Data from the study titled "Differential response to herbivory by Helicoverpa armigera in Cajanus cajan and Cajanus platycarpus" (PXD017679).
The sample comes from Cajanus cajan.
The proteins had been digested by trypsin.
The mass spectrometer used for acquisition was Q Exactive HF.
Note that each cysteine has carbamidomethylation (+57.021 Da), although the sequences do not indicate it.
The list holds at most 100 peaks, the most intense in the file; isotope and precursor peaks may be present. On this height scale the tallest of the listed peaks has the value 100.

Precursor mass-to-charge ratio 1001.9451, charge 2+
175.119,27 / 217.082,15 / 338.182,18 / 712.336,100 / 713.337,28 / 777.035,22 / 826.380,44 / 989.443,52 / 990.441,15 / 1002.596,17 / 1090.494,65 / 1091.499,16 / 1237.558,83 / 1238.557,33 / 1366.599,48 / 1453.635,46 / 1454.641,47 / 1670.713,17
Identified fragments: y1 +R at 175.12, y6 at 712.34, y7 +N at 826.38, y8 +Y at 989.44, y9 +T at 1090.49, y10 +F at 1237.56, y11 +E at 1366.60, y12 +S at 1453.64, internal DT at 217.08, y6 13C at 713.34, y8 13C at 990.44, y9 13C at 1091.50, y10 13C at 1238.56, y12 13C at 1454.64
Peptide call: YGLDTSEFTYNPSESHR 99%
Calculated monoisotopic mass: 2001.8704 Da | Bond coverage: 8 of 16 | Observed mass: 2001.876 Da